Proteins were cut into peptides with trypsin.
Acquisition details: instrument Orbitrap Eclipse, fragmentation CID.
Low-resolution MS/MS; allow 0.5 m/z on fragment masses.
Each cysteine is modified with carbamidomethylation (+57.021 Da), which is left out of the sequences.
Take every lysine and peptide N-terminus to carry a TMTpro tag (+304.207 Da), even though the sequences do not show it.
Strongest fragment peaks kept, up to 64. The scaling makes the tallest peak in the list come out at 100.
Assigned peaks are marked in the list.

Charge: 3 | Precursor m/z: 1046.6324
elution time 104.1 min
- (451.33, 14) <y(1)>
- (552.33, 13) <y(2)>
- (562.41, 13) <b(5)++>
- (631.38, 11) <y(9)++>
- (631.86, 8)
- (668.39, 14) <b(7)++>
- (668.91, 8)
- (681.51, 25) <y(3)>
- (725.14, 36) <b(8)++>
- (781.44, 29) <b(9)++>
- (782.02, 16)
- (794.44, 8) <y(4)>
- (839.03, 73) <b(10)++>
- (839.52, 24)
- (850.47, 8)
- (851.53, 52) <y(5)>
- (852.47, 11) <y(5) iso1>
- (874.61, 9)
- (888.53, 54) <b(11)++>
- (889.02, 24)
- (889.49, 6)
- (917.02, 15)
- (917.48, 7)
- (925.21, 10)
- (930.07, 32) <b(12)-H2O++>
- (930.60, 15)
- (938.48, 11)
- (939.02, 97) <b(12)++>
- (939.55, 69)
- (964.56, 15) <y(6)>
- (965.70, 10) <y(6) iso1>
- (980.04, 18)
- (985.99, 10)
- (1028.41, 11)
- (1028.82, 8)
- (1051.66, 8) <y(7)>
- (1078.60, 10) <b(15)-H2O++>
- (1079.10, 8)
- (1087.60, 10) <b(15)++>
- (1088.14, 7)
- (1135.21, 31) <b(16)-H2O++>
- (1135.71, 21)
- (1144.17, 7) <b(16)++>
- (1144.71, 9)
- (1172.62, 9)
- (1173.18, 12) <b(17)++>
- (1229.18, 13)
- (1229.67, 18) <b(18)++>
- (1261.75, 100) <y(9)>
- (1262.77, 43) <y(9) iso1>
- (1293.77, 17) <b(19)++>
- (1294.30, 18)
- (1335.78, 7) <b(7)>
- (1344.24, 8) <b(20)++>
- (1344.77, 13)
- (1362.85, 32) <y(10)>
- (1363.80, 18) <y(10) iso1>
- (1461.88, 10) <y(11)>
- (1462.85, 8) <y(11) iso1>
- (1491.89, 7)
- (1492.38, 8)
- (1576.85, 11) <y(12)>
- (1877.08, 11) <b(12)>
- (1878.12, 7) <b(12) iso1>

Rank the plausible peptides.
GDVKDVLLLDVTPLSLGIETK
Probability: 0.99
Alternatives: none

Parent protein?
Chaperone protein DnaK (dnaK, A0A291QK95), residues 360 to 380.

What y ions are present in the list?
y1, y2, y3, y4, y5, y6, y7, y9, y10, y11 and y12.

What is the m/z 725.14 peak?
The signal at m/z 725.14 corresponds to b(8)++, namely the first 8 residues (GDVKDVLL), charge 2+.